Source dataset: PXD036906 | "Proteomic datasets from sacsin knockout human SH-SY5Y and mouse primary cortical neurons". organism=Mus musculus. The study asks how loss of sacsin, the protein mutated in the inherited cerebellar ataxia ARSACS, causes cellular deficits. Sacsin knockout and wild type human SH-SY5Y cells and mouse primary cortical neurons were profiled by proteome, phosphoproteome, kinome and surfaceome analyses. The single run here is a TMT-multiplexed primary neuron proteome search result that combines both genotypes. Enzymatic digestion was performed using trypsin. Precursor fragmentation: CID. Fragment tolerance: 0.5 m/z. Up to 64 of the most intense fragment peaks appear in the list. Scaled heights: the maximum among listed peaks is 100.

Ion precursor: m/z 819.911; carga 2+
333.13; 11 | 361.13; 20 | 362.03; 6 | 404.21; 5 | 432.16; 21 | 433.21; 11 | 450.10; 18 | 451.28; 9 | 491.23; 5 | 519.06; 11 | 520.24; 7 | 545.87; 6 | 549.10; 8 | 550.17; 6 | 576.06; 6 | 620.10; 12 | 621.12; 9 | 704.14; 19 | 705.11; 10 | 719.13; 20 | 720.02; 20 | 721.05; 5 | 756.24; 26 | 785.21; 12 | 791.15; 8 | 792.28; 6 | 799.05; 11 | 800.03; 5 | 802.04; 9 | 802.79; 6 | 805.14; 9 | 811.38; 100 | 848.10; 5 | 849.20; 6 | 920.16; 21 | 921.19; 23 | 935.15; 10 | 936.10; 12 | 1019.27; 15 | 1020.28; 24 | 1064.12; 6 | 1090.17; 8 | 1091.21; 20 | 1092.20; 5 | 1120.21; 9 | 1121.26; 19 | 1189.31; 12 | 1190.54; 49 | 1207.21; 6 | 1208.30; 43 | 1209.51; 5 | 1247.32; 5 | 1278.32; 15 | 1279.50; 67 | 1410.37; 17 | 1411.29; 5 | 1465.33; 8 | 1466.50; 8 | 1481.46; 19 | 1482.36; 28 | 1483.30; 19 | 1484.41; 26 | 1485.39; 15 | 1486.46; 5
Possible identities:
- [TMT6plex]-MASGQSEVAVGMSR [very high]
Modifications: a TMT 6/10/11-plex tag on the N-terminus
Elemental formula: C63[13C]4H116N19[15N]O23S2
Monoisotopic mass: 1637.8068 Da
Intensity explained: 29%
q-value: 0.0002
Protein: Exopolyphosphatase PRUNE1 (Prune1, Q8BIW1)
Position in protein: 368-381
Order not fixed by the main ion series: G11-R14
Assigned peaks:
333.13,a1
361.13,b1
362.03,b1 iso1
404.21,a2
432.16,b2
450.10,y4
491.23,a3
519.06,b3
549.10,y5
576.06,b4
620.10,y6
704.14,b5
705.11,b5 iso1
719.13,y7
791.15,b6
848.10,y8
920.16,b7
935.15,y9
1019.27,b8
1090.17,b9
1120.21,y11
1189.31,b10
1207.21,y12
1278.32,y13